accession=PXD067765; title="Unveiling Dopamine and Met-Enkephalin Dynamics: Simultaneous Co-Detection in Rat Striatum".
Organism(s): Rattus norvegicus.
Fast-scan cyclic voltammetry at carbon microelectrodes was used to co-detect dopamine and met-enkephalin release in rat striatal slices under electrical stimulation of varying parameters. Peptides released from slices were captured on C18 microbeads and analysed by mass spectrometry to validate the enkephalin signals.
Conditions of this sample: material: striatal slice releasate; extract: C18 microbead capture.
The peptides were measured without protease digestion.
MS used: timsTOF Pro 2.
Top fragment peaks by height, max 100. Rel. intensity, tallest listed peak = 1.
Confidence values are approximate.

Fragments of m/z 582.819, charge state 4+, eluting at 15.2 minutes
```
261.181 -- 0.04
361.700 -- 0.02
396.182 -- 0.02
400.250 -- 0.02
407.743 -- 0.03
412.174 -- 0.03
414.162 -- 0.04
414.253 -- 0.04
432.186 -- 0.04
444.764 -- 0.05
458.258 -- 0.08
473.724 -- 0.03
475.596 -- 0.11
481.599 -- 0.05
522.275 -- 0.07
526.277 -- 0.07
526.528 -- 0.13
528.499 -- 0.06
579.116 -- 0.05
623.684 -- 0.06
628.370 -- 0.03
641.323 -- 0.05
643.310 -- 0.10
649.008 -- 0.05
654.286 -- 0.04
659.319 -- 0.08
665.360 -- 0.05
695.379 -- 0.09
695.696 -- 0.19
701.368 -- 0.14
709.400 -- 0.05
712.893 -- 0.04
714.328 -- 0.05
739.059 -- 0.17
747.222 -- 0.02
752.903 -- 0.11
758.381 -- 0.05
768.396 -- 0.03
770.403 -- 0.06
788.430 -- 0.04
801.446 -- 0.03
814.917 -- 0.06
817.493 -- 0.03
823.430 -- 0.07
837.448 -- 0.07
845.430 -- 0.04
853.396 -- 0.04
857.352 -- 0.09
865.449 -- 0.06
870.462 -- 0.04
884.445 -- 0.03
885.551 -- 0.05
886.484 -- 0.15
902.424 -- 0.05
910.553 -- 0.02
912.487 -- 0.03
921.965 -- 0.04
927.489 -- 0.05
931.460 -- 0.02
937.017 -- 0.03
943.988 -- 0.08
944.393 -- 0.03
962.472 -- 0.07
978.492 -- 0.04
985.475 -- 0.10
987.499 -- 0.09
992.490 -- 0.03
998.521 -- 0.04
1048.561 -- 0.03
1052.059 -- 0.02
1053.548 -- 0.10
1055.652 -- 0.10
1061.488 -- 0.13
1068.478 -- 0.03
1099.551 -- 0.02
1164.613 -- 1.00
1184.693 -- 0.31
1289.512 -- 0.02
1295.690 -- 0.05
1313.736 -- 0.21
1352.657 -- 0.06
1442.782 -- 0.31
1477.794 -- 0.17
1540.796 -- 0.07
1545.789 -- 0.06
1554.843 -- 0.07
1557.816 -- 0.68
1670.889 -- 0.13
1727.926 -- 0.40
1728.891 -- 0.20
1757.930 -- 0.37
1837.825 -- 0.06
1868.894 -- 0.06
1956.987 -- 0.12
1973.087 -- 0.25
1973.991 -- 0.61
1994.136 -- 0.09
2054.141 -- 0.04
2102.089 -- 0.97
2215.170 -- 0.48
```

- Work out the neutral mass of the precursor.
  From (m/z − 1.00728) × 4 we get 2327.247 Da.

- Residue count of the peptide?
  Residues: 19.

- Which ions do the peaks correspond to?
  407.743 [y6 2+], 1055.652 [y8 +KL], 1184.693 [y9 +E], 1313.736 [y10 +E], 1442.782 [y11 +E], 481.599 [y11 3+], 1557.816 [y12 +D], 1670.889 [y13 +L], 1757.930 [y14 +S], 943.988 [y15 2+ +E], 1973.991 [y16 +S], 987.499 [y16 2+], 2102.089 [y17 +K], 526.277 [y17 4+], 2215.170 [y18 +L], 739.059 [y18 3+], 886.484 [b8], 910.553 [y7-NH3], 712.893 [y11-H2O 2+], 1540.796 [y12-NH3], 770.403 [y12-H2O 2+], 1956.987 [y16-NH3], 978.492 [y16-H2O 2+], 458.258 [int. LKSE], 526.528 [y17 4+ iso1]

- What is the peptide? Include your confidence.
  1) ILKSESLDEEEKLELQRRL, 0.99